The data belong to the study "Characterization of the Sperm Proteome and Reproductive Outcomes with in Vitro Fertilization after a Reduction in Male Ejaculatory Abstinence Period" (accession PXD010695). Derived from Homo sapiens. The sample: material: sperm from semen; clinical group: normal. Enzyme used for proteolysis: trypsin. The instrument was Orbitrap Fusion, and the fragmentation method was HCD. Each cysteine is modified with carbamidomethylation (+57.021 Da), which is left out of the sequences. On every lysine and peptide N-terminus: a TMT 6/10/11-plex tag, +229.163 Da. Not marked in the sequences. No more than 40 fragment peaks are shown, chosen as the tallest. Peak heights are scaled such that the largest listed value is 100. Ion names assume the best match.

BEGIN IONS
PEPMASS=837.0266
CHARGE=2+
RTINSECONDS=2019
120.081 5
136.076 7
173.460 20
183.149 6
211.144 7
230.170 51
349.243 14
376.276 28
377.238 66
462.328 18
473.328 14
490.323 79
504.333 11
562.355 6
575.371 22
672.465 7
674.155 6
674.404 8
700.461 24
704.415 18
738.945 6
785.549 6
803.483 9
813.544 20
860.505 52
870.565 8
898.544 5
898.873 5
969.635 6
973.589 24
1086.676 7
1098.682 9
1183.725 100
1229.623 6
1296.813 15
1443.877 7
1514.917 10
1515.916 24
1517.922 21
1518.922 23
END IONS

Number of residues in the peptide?
Residue count: 11.

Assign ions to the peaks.
376.276 y1 | 504.333 y2 | 575.371 y3 | 704.415 y4 | 803.483 y5 | 860.505 y6 | 973.589 y7 | 1086.676 y8 | 1183.725 y9 | 1296.813 y10 | 377.238 b1 | 490.323 b2 | 700.461 b4 | 813.544 b5 | 870.565 b6 | 969.635 b7 | 1098.682 b8 | 349.243 a1 | 462.328 a2 | 672.465 a4 | 785.549 a5 | 183.149 LP-CO internal | 211.144 LP internal | 120.081 immonium F | 230.170 cleaved tag

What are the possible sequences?
FLPLIGVEAQK (0.99)

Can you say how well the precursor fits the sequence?
Calculated m/z: 837.0237; error: +3.4 ppm.

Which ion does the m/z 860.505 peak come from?
The peak at m/z 860.505 belongs to y6, i.e. the last 6 residues (GVEAQK), charge 1+.